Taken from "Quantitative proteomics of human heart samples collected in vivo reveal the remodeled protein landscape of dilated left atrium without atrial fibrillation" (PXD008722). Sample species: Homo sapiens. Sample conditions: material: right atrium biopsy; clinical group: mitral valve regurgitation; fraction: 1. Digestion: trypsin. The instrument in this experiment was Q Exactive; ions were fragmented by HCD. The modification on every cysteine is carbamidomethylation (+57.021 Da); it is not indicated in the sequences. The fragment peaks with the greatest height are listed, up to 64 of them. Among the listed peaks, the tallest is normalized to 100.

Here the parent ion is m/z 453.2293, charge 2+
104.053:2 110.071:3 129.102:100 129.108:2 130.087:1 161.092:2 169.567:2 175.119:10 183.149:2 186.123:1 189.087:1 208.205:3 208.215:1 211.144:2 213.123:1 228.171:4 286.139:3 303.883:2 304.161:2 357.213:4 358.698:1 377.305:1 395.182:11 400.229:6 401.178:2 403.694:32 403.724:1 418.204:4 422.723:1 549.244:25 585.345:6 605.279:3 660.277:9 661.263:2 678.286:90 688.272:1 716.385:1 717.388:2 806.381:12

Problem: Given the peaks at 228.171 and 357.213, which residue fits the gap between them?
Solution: The gap is 129.042, which matches glutamate (E), residue mass 129.043.

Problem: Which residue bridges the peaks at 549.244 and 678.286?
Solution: For a gap of 129.042, the match is glutamate (E), with residue mass 129.043.

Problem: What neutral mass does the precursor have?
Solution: Using (m/z − 1.00728) × 2, the mass is 904.444 Da.

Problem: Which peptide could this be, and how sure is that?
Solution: VKEMNER, firm, 99%

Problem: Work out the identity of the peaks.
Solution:
immonium M	104.053
y(1)+	175.119
b(2)-NH3+	211.144
b(2)+	228.171
y(2)+	304.161
b(3)+	357.213
y(6)-NH3++	395.182
y(3)-NH3+	401.178
y(6)++	403.694
y(3)+	418.204
y(4)+	549.244
y(5)-H2O+	660.277
y(5)-NH3+	661.263
y(5)+	678.286
y(6)+	806.381

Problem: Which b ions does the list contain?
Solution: b2 and b3.